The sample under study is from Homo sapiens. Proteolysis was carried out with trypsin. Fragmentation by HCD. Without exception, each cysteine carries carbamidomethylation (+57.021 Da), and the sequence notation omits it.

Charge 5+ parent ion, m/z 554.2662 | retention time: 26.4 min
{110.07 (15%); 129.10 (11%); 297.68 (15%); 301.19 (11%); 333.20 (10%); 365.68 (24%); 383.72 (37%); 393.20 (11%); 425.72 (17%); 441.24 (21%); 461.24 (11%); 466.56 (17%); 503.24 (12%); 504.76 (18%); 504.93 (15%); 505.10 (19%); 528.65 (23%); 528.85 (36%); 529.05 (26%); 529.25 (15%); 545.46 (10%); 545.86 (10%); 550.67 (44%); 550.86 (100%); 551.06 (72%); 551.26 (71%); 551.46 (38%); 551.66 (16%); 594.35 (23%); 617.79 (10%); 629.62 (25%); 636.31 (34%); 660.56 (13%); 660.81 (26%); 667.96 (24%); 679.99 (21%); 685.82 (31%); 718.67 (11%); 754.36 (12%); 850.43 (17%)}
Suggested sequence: SRKENDMAQSLHSDTADDTAHRPGK, highly likely
Calculated monoisotopic mass: 2766.2740 Da
Mass error: +7.5 ppm
Intensity explained: 69%
Protein: NUAK family SNF1-like kinase 2 (NUAK2, Q9H093)
Taxon: Homo sapiens
Measured neutral mass: 2766.295 Da
Order not shown by the fragments: S1-D6, A8-L11, S13-D17, H21-R22, P23-K25
Fragment assignments: 550.86: p-NH3^5 | 551.06: p-NH3^5 13C | 551.26: p-NH3^5 13C2 | 550.67: p-H2O^5 | 551.46: p-NH3^5 13C3 | 383.72: y_7++ | 636.31: y_18+++ | 685.82: y_13++ | 629.62: b_17+++ | 365.68: b_6++ | 667.96: b_18+++ | 594.35: y_5 | 679.99: y_19+++ | 441.24: y_8++ | 466.56: b_12+++ | 297.68: y_5++ | 110.07: imm(H) | 503.24: y_14+++ | 754.36: y_14++ | 129.10: y_1-H2O | 301.19: y_3 | 333.20: y_6++